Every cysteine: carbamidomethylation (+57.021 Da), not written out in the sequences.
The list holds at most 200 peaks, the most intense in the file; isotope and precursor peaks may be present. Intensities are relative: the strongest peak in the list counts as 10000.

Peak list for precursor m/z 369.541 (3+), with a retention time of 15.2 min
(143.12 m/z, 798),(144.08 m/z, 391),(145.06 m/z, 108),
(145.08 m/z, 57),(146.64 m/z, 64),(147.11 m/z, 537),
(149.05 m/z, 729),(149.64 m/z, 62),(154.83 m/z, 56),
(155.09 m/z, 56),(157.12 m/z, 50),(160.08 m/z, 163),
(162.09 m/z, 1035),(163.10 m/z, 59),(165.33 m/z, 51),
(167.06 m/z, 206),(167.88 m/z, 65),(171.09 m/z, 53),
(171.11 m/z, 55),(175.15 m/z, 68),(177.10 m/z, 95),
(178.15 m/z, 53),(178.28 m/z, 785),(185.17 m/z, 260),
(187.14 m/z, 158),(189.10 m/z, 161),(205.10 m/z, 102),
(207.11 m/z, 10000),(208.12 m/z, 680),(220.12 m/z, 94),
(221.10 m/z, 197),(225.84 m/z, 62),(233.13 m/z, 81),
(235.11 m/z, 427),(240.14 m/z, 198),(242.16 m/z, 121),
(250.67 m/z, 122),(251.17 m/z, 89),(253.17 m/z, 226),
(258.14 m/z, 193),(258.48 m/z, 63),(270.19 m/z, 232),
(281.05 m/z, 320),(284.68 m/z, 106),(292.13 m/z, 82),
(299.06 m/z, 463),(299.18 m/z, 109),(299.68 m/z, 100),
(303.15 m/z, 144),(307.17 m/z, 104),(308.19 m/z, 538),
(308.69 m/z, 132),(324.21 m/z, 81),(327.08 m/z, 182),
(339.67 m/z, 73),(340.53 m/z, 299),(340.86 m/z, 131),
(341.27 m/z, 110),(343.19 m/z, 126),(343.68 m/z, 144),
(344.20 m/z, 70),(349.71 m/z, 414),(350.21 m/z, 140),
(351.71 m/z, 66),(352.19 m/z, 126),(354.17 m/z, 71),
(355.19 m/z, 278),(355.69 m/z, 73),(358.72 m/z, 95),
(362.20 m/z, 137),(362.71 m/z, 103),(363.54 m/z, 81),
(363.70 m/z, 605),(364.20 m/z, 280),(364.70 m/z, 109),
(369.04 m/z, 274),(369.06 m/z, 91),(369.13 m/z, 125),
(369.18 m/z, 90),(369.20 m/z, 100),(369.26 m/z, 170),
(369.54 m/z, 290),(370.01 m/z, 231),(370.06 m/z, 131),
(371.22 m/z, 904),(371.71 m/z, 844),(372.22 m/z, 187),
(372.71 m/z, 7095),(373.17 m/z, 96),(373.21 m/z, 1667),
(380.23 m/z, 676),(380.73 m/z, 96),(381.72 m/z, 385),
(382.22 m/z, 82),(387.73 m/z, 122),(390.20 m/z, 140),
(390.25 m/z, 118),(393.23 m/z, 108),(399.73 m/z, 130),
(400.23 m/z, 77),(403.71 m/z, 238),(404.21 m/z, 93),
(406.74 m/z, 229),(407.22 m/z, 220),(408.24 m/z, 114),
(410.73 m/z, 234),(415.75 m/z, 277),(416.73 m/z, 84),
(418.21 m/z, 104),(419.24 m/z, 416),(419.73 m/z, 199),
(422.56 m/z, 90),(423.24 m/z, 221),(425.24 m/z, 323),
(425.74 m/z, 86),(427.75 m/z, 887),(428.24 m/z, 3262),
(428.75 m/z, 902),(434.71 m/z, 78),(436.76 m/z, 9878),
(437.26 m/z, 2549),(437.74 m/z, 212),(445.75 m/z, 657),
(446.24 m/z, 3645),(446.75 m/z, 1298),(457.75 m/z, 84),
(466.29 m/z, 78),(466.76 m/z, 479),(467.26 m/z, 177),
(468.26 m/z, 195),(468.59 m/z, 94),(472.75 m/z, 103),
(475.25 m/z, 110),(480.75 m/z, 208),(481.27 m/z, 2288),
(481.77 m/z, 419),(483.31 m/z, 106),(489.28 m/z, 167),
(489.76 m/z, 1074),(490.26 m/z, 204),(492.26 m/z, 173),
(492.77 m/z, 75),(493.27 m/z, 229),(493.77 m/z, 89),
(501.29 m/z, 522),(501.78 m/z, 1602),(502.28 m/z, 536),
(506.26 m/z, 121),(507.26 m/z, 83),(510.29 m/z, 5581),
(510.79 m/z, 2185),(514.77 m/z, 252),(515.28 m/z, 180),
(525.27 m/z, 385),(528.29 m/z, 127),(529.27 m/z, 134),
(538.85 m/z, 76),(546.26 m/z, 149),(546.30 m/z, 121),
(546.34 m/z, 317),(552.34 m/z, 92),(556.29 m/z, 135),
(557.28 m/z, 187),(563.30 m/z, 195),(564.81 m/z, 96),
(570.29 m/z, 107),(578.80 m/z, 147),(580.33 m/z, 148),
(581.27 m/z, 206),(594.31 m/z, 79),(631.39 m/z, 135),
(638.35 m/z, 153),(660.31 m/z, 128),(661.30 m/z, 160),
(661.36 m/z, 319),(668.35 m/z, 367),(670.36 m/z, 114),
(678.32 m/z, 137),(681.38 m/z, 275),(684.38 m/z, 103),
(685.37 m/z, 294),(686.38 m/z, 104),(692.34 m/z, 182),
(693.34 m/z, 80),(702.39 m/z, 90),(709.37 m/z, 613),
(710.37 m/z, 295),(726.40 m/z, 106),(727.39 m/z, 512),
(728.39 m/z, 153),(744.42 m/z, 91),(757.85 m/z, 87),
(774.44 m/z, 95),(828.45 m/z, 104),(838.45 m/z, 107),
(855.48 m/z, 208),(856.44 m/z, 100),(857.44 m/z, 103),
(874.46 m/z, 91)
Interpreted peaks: y1 +K at 147.11; y3 +NE at 390.20; y4 +R at 546.30; y5++ +R at 351.71; y6++ +I at 408.24; y7++ +G at 436.76; y8++ +F at 510.29; y8+++ at 340.53; b2 +SF at 235.11; b3 +G at 292.13; b8++ at 480.75; y2-H2O at 258.14; y3-NH3 at 373.17; y4-H2O at 528.29; y4-NH3 at 529.27; y5-NH3 at 685.37; y5-NH3++ at 343.19; y6-NH3++ at 399.73; y7-NH3 at 855.48; y7-H2O++ at 427.75; y7-NH3++ at 428.24; y8-H2O++ at 501.29; y8-NH3++ at 501.78; a2 at 207.11; precursor-H2O+++ at 363.54; precursor+++ at 369.54; int(GI-CO) at 143.12; int(GI) at 171.11; int(FG-CO) at 177.10; int(FG) at 205.10; int(IR) at 270.19; int(GIRR) at 483.31; a2 13C at 208.12; y8+++ 13C at 340.86; y6-NH3++ 13C at 400.23; y7-NH3++ 13C at 428.75; y7++ 13C at 437.26; y8-NH3++ 13C at 502.28; y8++ 13C at 510.79; y5-NH3 13C at 686.38
Rank 1: SFGIRRNEK (high, 99%)
Modified residues: none
Chemical formula: C47H79N17O14
Monoisotopic mass: 1105.5992 Da
Explained intensity: 48%
Cleavages seen: 7 of 8
Source protein: Large ribosomal subunit protein uL5 (RPL11, P62913)
Residues: 59-67

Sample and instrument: Species in the dataset: Homo sapiens and Mus musculus. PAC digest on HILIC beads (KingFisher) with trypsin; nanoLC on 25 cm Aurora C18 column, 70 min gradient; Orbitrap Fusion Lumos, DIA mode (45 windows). Sample details: genotype: JMJD5 wild type. Proteolytic enzyme: trypsin. Recorded with HCD fragmentation (instrument: Orbitrap Fusion Lumos).